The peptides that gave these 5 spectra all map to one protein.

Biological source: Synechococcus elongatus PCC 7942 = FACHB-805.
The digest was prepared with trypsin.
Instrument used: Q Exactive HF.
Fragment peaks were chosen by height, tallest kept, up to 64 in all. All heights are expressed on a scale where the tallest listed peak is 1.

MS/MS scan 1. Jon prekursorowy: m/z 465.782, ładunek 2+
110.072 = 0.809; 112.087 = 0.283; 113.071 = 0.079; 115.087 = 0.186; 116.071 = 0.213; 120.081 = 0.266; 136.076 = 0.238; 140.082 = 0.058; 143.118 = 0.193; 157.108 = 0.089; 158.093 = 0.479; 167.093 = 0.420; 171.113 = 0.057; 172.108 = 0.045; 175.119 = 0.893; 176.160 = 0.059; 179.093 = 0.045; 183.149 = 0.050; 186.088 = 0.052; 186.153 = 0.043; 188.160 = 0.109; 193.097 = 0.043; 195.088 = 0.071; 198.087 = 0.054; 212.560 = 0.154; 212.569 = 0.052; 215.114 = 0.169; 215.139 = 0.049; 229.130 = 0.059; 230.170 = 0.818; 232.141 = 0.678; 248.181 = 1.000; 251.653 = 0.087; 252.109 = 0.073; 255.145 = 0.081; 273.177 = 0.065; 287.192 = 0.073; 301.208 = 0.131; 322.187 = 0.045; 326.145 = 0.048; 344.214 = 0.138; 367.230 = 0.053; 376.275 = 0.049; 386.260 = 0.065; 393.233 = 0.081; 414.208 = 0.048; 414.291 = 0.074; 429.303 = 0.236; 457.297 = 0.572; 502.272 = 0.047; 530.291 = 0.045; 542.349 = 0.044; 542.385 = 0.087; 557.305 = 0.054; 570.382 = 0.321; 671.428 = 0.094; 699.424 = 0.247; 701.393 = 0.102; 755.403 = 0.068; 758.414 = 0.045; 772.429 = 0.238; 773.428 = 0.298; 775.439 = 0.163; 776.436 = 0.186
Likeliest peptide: (+229.16)-GGLLEGR 0.99
Assignments:
112.087	Imm-R-17
157.108	y(1)-18
158.093	y(1)-17
175.119	y(1)
215.114	y(2)-17
230.170	cleaved tag
232.141	y(2)
287.192	b(1)
344.214	b(2)
429.303	a(3)
457.297	b(3)
542.385	a(4)
570.382	b(4)
671.428	a(5)
699.424	b(5)

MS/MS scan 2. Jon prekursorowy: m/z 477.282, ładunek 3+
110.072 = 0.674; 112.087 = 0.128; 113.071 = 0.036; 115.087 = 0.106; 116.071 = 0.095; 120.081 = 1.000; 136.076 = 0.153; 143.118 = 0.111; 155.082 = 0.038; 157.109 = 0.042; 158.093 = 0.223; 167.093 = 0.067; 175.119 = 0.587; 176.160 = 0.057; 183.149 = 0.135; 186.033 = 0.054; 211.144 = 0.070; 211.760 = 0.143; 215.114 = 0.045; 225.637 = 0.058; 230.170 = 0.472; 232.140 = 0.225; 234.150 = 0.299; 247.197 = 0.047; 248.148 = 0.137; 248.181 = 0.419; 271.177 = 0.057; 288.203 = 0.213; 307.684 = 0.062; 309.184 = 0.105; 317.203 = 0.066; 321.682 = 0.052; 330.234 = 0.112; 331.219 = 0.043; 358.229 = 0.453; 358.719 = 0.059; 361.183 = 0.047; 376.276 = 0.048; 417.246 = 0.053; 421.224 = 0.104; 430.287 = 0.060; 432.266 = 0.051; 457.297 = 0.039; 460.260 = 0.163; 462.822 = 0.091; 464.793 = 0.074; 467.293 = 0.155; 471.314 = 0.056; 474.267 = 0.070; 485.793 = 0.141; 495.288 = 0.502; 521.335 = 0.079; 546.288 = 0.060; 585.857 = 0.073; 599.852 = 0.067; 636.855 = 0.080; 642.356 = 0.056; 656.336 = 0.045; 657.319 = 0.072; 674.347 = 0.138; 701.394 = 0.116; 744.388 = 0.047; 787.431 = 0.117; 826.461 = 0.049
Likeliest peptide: (+229.16)-TELRGGLLEGR 0.99
Assignments:
112.087	Imm-R-17
157.109	y(1)-18
158.093	y(1)-17
175.119	y(1)
215.114	y(2)-17
230.170	cleaved tag
232.140	y(2)
331.219	b(1)
361.183	y(3)
432.266	a(2)
460.260	b(2)
474.267	y(4)
485.793	y(9)(2+)
599.852	b(9)(2+)
701.394	y(7)
826.461	b(6)-17
Probable second peptide in the scan: (+229.16)-QHFLQEELR, charge 3, m/z 476.93; its peaks: y(2) 288.203, y(3) 417.246, b(2) 495.288, y(4) 546.288, b(3) 642.356, y(5) 674.347, y(6) 787.431

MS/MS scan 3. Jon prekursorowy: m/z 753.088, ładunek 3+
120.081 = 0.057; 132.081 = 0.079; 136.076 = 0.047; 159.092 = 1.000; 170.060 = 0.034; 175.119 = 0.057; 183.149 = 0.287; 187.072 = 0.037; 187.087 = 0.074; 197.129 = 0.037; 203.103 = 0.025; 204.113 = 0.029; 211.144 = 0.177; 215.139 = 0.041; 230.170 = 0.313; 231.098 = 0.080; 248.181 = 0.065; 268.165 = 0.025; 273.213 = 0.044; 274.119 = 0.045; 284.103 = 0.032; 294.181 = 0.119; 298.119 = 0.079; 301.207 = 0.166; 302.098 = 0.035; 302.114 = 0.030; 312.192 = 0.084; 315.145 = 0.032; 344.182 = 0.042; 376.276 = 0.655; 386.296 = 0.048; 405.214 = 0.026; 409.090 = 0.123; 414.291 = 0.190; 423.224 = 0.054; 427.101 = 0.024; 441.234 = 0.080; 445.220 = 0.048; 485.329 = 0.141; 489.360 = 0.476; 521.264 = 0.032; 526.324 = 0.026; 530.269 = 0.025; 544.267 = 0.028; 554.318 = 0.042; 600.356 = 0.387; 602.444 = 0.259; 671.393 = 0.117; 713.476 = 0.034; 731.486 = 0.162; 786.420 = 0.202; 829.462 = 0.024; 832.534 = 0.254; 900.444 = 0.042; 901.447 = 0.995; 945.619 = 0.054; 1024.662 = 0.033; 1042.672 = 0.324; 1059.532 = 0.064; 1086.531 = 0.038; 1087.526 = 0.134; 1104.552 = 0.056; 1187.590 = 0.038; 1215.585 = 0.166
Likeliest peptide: (+229.16)-AIADADDWQPLTELLK(+229.16) 0.99
Assignments:
159.092	Imm-W
183.149	int PL-28
187.072	int AD
197.129	int LT-18
203.103	int TE-28
211.144	int PL
215.139	int LT
230.170	cleaved tag
231.098	int TE
273.213	a(1)
274.119	int DW-28
294.181	int PLT-18
301.207	b(1)
302.098	int DAD
302.114	int DW
312.192	int PLT
315.145	int WQ
344.182	int LTE
376.276	y(1)
386.296	a(2)
414.291	b(2)
441.234	int PLTE
485.329	b(3)
489.360	y(2)
554.318	int PLTEL
600.356	b(4)
602.444	y(3)
671.393	b(5)
713.476	y(4)-18
731.486	y(4)
786.420	b(6)
829.462	y(12)(2+)
832.534	y(5)
901.447	b(7)
945.619	y(6)
1024.662	y(7)-18
1042.672	y(7)
1059.532	a(8)
1087.526	b(8)
1187.590	a(9)
1215.585	b(9)

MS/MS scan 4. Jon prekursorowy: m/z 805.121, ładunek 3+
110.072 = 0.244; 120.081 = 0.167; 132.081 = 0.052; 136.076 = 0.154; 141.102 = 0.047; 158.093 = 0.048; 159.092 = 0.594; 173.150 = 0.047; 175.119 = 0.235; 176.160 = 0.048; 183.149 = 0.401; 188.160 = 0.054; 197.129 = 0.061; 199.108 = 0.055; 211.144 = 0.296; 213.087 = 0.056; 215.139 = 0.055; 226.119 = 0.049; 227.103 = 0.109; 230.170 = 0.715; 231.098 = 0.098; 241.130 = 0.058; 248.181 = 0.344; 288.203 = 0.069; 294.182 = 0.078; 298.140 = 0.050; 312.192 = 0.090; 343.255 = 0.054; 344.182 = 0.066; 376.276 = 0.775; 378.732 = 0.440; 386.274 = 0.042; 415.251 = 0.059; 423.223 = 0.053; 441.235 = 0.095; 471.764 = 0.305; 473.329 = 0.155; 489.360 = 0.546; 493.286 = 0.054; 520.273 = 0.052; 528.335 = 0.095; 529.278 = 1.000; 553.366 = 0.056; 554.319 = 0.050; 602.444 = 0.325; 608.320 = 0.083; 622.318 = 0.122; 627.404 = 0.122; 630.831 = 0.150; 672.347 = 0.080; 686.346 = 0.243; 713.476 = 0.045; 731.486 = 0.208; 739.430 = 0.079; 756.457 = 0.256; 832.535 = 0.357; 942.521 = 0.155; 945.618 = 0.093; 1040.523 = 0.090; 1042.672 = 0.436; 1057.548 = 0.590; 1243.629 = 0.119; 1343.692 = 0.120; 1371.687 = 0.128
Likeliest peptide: (+229.16)-RAIADADDWQPLTELLK(+229.16) 0.99
Assignments:
159.092	Imm-W
183.149	int PL-28
197.129	int LT-18
211.144	int PL
213.087	int TE-18
215.139	int LT
226.119	int QP
230.170	cleaved tag
231.098	int TE
294.182	int PLT-18
312.192	int PLT
344.182	int LTE
376.276	y(1)
378.732	b(5)(2+)
386.274	b(1)
441.235	int PLTE
471.764	b(7)(2+)
489.360	y(2)
520.273	b(8)-18(2+)
529.278	b(8)(2+)
553.366	b(3)-17
554.319	int PLTEL
602.444	y(3)
622.318	b(9)(2+)
686.346	b(10)(2+)
713.476	y(4)-18
731.486	y(4)
739.430	b(5)-17
756.457	b(5)
832.535	y(5)
942.521	b(7)
945.618	y(6)
1040.523	b(8)-17
1042.672	y(7)
1057.548	b(8)
1243.629	b(9)
1343.692	a(10)
1371.687	b(10)

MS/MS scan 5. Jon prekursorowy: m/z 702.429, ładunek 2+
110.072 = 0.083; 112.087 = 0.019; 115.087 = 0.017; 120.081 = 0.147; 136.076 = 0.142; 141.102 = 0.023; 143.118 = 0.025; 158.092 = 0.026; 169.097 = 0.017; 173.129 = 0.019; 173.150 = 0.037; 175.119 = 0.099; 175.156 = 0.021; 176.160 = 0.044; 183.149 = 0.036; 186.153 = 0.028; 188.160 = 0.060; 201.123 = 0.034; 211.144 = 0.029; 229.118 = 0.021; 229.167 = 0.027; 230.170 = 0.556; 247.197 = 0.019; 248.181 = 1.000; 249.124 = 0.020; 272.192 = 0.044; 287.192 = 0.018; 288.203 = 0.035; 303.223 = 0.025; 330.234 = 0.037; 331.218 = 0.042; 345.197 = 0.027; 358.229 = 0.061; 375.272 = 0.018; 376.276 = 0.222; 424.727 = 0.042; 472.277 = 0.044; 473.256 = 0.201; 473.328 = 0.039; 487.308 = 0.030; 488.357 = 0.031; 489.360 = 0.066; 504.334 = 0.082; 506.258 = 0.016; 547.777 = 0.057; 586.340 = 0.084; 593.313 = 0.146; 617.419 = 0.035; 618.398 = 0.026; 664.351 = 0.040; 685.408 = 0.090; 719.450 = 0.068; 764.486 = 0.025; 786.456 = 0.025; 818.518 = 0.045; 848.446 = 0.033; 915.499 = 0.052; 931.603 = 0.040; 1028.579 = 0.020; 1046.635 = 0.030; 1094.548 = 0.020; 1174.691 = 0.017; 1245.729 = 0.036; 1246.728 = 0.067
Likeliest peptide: (+229.16)-QDIVTELK(+229.16) 0.99
Assignments:
230.170	cleaved tag
330.234	a(1)
358.229	b(1)
376.276	y(1)
473.256	b(2)
489.360	y(2)
586.340	b(3)
618.398	y(3)
685.408	b(4)
719.450	y(4)
786.456	b(5)
818.518	y(5)
915.499	b(6)
931.603	y(6)
1028.579	b(7)
1046.635	y(7)

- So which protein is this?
  Large ribosomal subunit protein uL10 (rplJ, Q31QK5).

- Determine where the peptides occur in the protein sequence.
  QDIVTELK (9-16), RAIADADDWQPLTELLK (62-78), AIADADDWQPLTELLK (63-78), TELRGGLLEGR (107-117), GGLLEGR (111-117).

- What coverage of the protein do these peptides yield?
  36 of 175 residues (21%).